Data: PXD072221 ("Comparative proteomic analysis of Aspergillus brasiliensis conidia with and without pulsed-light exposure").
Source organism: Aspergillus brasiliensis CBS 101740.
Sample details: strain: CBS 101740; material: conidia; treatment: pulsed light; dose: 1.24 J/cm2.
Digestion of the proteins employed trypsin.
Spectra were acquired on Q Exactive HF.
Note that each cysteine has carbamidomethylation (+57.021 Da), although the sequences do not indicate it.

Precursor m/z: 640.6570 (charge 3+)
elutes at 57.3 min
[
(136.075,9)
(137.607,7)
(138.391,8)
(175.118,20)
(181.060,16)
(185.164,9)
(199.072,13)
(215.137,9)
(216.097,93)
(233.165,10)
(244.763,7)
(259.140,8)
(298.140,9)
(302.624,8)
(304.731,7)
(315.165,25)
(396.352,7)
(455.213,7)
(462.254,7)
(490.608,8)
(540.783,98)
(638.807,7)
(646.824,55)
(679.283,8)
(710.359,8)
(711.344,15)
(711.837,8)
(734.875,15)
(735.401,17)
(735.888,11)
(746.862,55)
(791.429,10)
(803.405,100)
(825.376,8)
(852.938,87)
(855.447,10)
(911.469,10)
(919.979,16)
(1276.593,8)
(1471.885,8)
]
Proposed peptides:
#1 SQVIAEPDVRDTFWTR [99%]
Molecular formula: C85H130N24O27
Bonds covered: 8 of 15
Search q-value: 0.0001
Species: Aspergillus brasiliensis
Neutral mass: 1918.949 Da
Marked peaks: y1 at 175.118; y5 at 710.359; y8^2 at 540.783; y10^2 at 646.824; y11^2 at 711.344; y12^2 at 746.862; y13^2 at 803.405; y14^2 at 852.938; b2 at 216.097; b3 at 315.165; y2-NH3 at 259.140; b2-NH3 at 199.072; b3-NH3 at 298.140